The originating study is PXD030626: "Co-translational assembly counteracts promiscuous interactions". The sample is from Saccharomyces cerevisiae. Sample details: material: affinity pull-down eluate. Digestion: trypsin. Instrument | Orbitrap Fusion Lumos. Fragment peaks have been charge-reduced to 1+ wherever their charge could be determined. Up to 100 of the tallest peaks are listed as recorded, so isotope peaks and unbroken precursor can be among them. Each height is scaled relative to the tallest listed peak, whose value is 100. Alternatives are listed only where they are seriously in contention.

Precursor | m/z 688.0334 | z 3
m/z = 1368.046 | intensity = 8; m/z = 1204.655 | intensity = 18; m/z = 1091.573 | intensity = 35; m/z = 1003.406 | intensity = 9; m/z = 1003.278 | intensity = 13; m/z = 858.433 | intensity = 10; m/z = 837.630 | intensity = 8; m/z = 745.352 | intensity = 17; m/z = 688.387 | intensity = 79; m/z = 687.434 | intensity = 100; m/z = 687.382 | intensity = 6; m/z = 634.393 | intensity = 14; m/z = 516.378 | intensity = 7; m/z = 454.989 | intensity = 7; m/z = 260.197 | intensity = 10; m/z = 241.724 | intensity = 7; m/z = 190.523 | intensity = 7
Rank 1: FSDPVAQLIDDNILNFLK
Assignment confidence: highly likely
Modified residues: none
Molecular formula: C95H148N22O29
Theoretical neutral mass: 2061.0783 Da
Precursor error: +0.1 ppm
Share of listed intensity explained: 29%
Bonds covered: 5 of 17
Protein's organism: Saccharomyces cerevisiae
Neutral mass: 2061.078 Da
Order not shown by the fragments: F1-Q7, D10-I13, L14-F16, L17-K18
Peak identities: 1091.57 y9, 1204.66 y10, 745.35 b7, 634.39 y5, 858.43 b8, 260.20 y2